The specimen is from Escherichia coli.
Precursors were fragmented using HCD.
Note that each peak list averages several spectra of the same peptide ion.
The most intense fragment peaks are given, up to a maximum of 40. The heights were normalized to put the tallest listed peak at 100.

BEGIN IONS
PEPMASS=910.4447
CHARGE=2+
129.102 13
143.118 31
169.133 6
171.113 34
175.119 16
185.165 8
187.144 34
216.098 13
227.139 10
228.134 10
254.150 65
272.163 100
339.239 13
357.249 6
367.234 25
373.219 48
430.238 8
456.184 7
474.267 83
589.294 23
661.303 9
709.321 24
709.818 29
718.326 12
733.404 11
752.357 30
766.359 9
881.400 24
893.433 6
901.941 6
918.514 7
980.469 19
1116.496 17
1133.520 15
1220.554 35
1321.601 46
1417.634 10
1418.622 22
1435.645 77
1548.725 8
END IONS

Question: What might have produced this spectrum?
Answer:
* GITINTSH[+15.9949]VEYDTPTR | 99%

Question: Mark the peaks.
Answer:
272.163,b3
474.267,y4
1435.645,y12
254.150,b3-H2O
373.219,y3
1321.601,y11
1220.554,y10
171.113,b2
143.118,a2
752.357,y6
709.818,y12-NH3^2
367.234,b4-H2O
709.321,y12-H2O^2
881.400,y7
589.294,y5
1418.622,y12-NH3
980.469,y8
1116.496,y9-NH3
175.119,y1
1133.520,y9
216.098,internal-NT
718.326,y12^2
228.134,internal-IN
1417.634,y12-H2O
766.359,y13-NH3^2
661.303,y11^2
1548.725,y13
456.184,internal-NTSH[+15.9949]

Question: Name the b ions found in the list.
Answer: b2 and b3.

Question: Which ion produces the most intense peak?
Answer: m/z 272.163: b3, the first 3 residues (GIT), charge 1+.